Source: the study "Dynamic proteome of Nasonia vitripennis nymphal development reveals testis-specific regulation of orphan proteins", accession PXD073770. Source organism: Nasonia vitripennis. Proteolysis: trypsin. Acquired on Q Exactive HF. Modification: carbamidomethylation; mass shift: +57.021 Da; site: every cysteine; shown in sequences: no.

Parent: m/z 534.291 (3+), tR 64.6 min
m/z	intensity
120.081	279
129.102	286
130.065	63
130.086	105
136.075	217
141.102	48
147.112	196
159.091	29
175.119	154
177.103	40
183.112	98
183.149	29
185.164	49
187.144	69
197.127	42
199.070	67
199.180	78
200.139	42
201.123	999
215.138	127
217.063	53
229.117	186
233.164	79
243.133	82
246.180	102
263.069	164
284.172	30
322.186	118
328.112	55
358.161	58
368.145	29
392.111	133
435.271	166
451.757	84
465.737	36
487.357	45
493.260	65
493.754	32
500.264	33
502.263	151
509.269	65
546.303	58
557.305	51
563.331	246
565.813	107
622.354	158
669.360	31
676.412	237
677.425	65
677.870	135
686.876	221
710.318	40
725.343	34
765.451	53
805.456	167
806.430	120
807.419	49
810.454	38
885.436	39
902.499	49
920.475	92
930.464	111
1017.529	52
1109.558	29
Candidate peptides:
- DLELLDHYDKIVK, probability 99%
Share of listed intensity explained: 48%; Bonds covered: 9 of 12; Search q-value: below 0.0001
Annotation: 129.102 is y1-H2O, 130.086 is y1-NH3, 136.075 is imm(Y), 147.112 is y1, 201.123 is a2, 215.138 is internal LE-CO, 229.117 is b2, 243.133 is internal LE, 246.180 is y2, 358.161 is b3, 451.757 is y7 2+, 487.357 is y4, 500.264 is y8-H2O 2+, 509.269 is y8 2+, 565.813 is y9 2+, 622.354 is y10 2+, 677.870 is y11-H2O 2+, 686.876 is y11 2+, 765.451 is y6, 902.499 is y7, 1017.529 is y8
Probably co-isolated: M(ox)DELQLFR (2+, m/z 534.26): 175.119 is y1, 263.069 is b2, 322.186 is y2, 392.111 is b3, 435.271 is y3, 563.331 is y4, 676.412 is y5, 805.456 is y6